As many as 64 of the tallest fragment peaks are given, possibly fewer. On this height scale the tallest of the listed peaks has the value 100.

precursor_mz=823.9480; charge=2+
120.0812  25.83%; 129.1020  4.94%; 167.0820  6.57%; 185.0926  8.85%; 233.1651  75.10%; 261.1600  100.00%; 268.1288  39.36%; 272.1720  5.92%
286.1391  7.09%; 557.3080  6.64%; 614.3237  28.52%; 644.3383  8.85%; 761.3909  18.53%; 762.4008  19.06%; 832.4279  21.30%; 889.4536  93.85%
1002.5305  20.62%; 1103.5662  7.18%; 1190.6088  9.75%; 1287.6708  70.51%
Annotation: 120.0812 -> immonium F, 167.0820 -> int. PS-H2O, 185.0926 -> int. PS, 233.1651 -> a2, 261.1600 -> b2, 268.1288 -> int. PST-H2O, 272.1720 -> y2, 286.1391 -> int. PST, 557.3080 -> y5, 614.3237 -> y6, 644.3383 -> y13²⁺, 761.3909 -> y7, 832.4279 -> y8, 889.4536 -> y9, 1002.5305 -> y10, 1103.5662 -> y11, 1190.6088 -> y12, 1287.6708 -> y13
Assignment: LFVPSTIGAFGPTSPR
Match confidence: 99%
Runners-up: none
Modifications: none | Calculated monoisotopic mass: 1645.8828 Da | Mass error: -0.8 ppm | Share of listed intensity explained: 96% | Backbone bonds with an ion: 11 of 15 | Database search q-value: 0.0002 | Protein: L-threonine 3-dehydrogenase, mitochondrial (Tdh, Q8K3F7) | Location: 165-180 | Species: Mus musculus | Order not shown by the fragments: L1-F2, P12-S14, P15-R16

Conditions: Sample species: Mus musculus. Experimental condition: material: embryonic stem cells; silac mix: Tet1 FLAG IP (light) vs empty vector IP (heavy). The enzyme used for digestion was trypsin. The spectra come from LTQ Orbitrap Velos, and fragmentation was by HCD.